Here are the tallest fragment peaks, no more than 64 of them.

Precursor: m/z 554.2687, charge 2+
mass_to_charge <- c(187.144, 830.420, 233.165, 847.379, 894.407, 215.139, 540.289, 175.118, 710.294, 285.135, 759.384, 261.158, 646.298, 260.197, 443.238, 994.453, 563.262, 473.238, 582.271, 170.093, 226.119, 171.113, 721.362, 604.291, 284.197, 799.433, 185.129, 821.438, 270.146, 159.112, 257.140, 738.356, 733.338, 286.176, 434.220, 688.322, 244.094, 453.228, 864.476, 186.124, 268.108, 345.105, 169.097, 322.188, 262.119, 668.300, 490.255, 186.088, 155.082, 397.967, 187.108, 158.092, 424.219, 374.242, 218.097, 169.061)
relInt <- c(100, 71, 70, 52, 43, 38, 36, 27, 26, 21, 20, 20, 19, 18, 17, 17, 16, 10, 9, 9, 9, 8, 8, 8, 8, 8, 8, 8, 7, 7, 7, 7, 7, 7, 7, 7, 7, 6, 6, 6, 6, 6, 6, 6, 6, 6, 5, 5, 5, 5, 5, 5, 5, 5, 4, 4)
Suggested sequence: LFNENDDLK (prob. 99%)
Molecular formula: C48H74N12O18
Matched intensity: 23%
Backbone bonds with an ion: 6 of 8
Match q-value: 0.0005
Protein's organism: Pseudomonas aeruginosa
Fragment ions: 233.165 (a2), 847.379 (y7), 261.158 (b2), 260.197 (y2), 994.453 (y8), 604.291 (y5), 733.338 (y6), 345.105 (int. NDD), 490.255 (y4)

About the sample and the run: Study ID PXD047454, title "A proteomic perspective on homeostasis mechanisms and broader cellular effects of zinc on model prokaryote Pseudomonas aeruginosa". The specimen is from Pseudomonas aeruginosa PAO1. enzyme=trypsin. Measurements were performed with Q Exactive as the instrument.